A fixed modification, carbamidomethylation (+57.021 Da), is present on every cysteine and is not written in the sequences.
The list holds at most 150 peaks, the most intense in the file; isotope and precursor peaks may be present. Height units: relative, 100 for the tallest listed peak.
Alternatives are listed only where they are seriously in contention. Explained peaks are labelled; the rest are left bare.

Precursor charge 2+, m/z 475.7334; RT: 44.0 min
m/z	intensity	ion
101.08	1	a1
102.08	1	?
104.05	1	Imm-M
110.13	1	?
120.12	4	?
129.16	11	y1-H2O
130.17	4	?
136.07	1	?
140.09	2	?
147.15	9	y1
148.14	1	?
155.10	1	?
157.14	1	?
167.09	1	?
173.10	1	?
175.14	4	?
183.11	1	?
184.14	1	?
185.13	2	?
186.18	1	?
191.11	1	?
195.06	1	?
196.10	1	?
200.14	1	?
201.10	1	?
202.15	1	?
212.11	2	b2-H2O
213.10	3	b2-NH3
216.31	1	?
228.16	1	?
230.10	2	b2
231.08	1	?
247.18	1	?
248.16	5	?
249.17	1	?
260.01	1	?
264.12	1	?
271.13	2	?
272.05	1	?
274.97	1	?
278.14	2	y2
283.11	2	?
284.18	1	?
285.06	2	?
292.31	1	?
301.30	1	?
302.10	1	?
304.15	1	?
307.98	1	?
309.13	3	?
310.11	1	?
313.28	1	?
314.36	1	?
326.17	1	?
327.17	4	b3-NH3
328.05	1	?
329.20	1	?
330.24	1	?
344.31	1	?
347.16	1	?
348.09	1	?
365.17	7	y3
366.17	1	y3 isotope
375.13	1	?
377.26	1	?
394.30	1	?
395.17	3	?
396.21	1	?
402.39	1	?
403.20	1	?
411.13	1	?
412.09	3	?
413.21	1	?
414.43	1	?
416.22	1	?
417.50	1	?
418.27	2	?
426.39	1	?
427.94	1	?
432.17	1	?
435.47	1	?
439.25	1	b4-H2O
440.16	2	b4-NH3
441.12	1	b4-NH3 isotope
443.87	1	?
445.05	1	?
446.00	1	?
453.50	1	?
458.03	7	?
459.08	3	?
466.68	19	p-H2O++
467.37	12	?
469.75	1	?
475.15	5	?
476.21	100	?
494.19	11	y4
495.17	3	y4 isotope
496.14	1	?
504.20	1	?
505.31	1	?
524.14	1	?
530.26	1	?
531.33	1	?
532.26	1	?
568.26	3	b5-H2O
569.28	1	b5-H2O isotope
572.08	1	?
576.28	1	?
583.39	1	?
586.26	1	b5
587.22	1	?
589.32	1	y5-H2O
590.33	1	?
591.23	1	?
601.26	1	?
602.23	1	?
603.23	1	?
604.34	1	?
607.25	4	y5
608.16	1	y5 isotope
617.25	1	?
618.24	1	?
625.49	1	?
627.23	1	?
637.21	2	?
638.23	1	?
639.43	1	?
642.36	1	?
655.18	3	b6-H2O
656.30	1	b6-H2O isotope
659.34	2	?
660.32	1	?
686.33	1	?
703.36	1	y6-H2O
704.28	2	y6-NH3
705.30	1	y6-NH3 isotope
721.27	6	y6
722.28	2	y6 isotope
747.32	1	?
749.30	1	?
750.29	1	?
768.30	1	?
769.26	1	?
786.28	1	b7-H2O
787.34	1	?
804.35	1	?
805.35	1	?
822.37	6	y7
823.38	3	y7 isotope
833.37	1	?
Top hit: QTNIESMK, very strong, 99%
Modified residues: none; Intensity explained: 32%; Cleavages seen: 7 of 7; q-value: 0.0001; Protein: DNA (cytosine-5)-methyltransferase 3A (Dnmt3a, O88508); Residues: 151-158; Organism: Mus musculus

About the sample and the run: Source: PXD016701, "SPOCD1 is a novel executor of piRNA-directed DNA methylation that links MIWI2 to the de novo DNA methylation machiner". The sample was sourced from Mus musculus. Sample conditions: material: foetal testis; time: embryonic day 16.5; genotype: Spocd1 HA-tagged (Spocd1HA/+); treatment: benzonase; extract: anti-HA immunoprecipitation. Protease: trypsin. Peptides were fragmented with HCD and the spectra were recorded on Orbitrap Fusion Lumos. Expect fragment mass errors of up to 0.5 m/z.